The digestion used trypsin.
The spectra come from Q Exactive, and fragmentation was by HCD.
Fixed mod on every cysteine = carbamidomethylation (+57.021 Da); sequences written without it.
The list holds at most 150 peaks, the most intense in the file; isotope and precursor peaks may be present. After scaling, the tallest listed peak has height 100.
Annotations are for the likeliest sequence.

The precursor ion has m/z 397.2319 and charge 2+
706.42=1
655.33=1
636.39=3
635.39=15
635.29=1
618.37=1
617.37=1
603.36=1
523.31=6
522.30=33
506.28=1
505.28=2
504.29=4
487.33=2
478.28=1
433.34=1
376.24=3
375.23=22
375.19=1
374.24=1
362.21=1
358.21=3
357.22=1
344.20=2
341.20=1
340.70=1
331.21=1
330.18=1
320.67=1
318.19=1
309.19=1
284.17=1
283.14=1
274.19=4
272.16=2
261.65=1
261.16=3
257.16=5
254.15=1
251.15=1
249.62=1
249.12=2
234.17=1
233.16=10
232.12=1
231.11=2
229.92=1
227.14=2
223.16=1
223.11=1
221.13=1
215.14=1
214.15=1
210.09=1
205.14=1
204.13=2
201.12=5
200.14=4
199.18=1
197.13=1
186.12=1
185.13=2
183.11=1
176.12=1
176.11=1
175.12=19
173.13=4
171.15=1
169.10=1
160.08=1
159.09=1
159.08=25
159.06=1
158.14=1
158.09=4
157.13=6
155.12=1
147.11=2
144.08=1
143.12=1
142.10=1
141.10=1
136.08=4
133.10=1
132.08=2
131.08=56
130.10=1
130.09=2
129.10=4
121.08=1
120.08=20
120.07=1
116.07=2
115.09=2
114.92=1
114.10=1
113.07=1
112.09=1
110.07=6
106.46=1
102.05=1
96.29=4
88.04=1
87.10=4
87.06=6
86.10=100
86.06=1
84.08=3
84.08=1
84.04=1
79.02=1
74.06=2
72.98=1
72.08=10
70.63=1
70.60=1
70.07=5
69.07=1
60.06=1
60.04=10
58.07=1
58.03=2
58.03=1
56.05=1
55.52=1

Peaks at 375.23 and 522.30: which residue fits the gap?
The distance between the peaks is 147.07, which fits the residue mass of phenylalanine (F), 147.07.

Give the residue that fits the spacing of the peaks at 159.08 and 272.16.
Observed 113.08, residue mass 113.08, matched to leucine or isoleucine (L/I).

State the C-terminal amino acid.
Arginine, i.e. R.

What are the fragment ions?
175.12	y1 +R
274.19	y2 +V
375.23	y3 +T
522.30	y4 +F
261.65	y4^2+
635.39	y5 +L
706.42	y6 +A
159.08	b2 +SA
272.16	b3 +L
158.09	y1-NH3
257.16	y2-NH3
357.22	y3-H2O
358.21	y3-NH3
504.29	y4-H2O
505.28	y4-NH3
617.37	y5-H2O
309.19	y5-H2O^2+
254.15	b3-H2O
60.04	a1
131.08	a2
157.13	internal-AL-CO
173.13	internal-TV-CO
183.11	internal-TV-H2O
185.13	internal-AL
201.12	internal-TV
221.13	internal-FT-CO
231.11	internal-FT-H2O
233.16	internal-LF-CO
249.12	internal-FT
261.16	internal-LF
344.20	internal-LFT-H2O
362.21	internal-LFT
72.08	Imm-V
74.06	Imm-T
86.10	Imm-L/I
112.09	Imm-R-NH3
120.08	Imm-F
87.10	Imm-L/I 13C
121.08	Imm-F 13C
132.08	a2 13C
158.14	internal-AL-CO 13C
160.08	b2 13C
176.12	y1 13C
232.12	internal-FT-H2O 13C
234.17	internal-LF-CO 13C
376.24	y3 13C
506.28	y4-NH3 13C
523.31	y4 13C
636.39	y5 13C

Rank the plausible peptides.
SALFTVR - 99%